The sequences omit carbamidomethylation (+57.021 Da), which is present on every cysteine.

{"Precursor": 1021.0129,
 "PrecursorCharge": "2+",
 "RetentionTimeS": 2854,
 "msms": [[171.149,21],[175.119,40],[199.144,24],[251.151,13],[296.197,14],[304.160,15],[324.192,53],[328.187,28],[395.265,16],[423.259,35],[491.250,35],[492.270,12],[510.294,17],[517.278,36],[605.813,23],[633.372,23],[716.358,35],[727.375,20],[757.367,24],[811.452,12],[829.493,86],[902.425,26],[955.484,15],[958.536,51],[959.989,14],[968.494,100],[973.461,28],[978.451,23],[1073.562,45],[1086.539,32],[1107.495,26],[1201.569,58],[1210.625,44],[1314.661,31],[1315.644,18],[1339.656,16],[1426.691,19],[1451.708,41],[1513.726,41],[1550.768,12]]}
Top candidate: VVEYVHLDLAGEPSVEER (prob. 90%)
PTMs: none | Elemental formula: C90H141N23O31 | Error: -2.5 ppm | Cleavages seen: 12 of 17 | Measured neutral mass: 2040.011 Da
Assigned peaks: {"a2": 171.149, "y1": 175.119, "b2": 199.144, "y2": 304.160, "b3": 328.187, "b4": 491.250, "y6": 716.358, "b6": 727.375, "y8": 902.425, "b8": 955.484, "y9": 973.461, "y10": 1086.539, "y11": 1201.569, "y12": 1314.661, "y13": 1451.708, "y14": 1550.768}

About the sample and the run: Species: Streptomyces peucetius subsp. caesius. Enzyme: trypsin. Instrument: Q Exactive HF, HCD.